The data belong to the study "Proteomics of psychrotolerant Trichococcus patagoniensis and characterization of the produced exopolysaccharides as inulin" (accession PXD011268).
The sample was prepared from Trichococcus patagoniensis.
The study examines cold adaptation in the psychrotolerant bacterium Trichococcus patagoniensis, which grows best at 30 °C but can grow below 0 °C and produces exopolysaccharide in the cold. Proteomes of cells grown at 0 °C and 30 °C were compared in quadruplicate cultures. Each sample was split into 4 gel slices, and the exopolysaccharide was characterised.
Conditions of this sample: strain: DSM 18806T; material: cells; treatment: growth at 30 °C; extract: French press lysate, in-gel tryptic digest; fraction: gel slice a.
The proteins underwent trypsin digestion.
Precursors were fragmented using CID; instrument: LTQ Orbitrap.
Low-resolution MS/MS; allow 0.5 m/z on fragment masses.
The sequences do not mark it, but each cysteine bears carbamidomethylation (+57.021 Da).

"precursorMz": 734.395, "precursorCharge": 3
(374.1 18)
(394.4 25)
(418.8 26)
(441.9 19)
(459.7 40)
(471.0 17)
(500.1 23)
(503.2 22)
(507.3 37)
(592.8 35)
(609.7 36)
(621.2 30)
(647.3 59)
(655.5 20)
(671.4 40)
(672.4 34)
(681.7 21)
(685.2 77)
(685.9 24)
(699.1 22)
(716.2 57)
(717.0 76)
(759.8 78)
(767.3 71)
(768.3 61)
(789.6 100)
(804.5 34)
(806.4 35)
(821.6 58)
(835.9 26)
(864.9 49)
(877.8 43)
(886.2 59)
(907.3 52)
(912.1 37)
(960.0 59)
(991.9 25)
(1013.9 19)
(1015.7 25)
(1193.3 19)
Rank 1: SVFNPSIGSQVAINDIEALAR (prob. 0.60); or none of these (prob. 0.40)
Neutral mass: 2200.163 Da
Marked peaks: y7^2+ 394.4; y11^2+ 592.8; y6-NH3 655.5; b14-H2O^2+ 699.1; y17^2+ 877.8; b20^2+ 1013.9